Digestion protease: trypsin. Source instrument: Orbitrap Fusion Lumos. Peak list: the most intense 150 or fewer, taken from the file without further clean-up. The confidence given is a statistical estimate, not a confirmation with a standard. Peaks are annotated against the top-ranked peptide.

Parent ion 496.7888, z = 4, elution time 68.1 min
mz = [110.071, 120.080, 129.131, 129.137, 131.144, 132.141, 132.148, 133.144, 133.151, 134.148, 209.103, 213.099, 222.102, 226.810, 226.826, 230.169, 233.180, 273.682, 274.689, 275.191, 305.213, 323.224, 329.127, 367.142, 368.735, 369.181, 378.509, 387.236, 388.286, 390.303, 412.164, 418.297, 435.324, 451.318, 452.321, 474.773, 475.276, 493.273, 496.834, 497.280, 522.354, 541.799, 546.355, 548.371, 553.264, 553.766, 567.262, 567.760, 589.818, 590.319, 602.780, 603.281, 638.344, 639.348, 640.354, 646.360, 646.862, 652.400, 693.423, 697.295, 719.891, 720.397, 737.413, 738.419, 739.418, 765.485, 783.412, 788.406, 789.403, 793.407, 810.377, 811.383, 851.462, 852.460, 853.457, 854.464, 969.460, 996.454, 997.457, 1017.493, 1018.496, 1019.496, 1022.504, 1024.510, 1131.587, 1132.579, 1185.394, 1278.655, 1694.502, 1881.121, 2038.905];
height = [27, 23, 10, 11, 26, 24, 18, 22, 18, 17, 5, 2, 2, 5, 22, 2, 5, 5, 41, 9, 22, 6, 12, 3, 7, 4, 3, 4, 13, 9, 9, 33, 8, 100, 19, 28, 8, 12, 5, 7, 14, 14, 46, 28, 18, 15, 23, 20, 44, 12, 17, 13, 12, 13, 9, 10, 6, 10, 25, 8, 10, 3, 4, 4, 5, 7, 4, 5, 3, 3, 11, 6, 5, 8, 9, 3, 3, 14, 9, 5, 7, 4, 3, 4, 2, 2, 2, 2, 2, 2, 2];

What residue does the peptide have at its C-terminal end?
Lysine [K].

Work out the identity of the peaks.
451.318 y1 +K(+304.21); 368.735 y3(2+) +RE; 474.773 y5(2+) +PD; 589.818 y7(2+) +TE; 646.360 y8(2+) +L; 719.891 y9(2+) +F; 418.297 b1 +(+304.21)-I; 546.355 b2 +Q; 693.423 b3 +F; 390.303 a1; 120.080 imm F; 305.213 cleaved tag; 129.131 reporter; 129.137 reporter; 131.144 reporter; 132.141 reporter; 132.148 reporter; 133.144 reporter; 133.151 reporter; 134.148 reporter; 452.321 y1 iso1; 475.276 y5(2+) iso1; 590.319 y7(2+) iso1; 646.862 y8(2+) iso1; 720.397 y9(2+) iso1

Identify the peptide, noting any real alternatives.
(+304.21)-IQFLTEPDREK(+304.21)
ID confidence: confident

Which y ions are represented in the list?
y1, y3, y5, y7, y8 and y9.

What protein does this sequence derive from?
Putative transcriptional regulator (Bd3465, Q6MHS5), residues 108 to 118.